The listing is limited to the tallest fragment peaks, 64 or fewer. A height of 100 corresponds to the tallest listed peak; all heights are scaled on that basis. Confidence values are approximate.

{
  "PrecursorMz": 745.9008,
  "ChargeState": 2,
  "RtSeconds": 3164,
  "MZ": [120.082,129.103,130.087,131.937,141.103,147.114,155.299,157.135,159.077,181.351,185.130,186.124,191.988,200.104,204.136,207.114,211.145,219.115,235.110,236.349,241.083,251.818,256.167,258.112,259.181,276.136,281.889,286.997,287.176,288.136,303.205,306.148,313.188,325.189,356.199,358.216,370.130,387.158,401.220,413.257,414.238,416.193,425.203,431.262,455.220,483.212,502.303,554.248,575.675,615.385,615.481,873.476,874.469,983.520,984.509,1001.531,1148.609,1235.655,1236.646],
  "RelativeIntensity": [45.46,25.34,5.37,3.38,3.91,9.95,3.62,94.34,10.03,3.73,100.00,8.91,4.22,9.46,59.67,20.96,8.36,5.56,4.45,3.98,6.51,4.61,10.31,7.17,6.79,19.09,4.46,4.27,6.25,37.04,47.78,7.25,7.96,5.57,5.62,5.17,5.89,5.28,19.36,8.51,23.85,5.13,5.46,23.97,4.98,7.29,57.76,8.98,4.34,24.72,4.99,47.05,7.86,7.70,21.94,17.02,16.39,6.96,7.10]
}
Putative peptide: ALASFQEEIAQVGK, very high
Modifications: none | Monoisotopic mass: 1489.7777 Da | Matched intensity: 81% | Measured neutral mass: 1489.787 Da
Fragment ions: {"185.13": "b(2)", "157.14": "a(2)", "204.14": "y(2)", "502.30": "y(5)", "303.21": "y(3)", "873.48": "y(8)", "120.08": "immonium F", "288.14": "int(ASF-H2O)", "129.10": "y(1)-H2O", "615.39": "y(6)", "431.26": "y(4)", "414.24": "y(4)-NH3", "984.51": "y(9)-NH3", "207.11": "int(SF-CO)", "276.14": "int(FQ)", "1001.53": "y(9)", "1148.61": "y(10)", "256.17": "b(3)", "159.08": "int(AS)", "147.11": "y(1)", "200.10": "int(AQ)", "186.12": "y(2)-H2O", "313.19": "int(IAQ)", "983.52": "y(9)-H2O", "306.15": "int(ASF)", "258.11": "int(QE)", "325.19": "b(4)-H2O", "130.09": "y(1)-NH3", "235.11": "int(SF)"}

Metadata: Species: Homo sapiens. Fragmentation | HCD.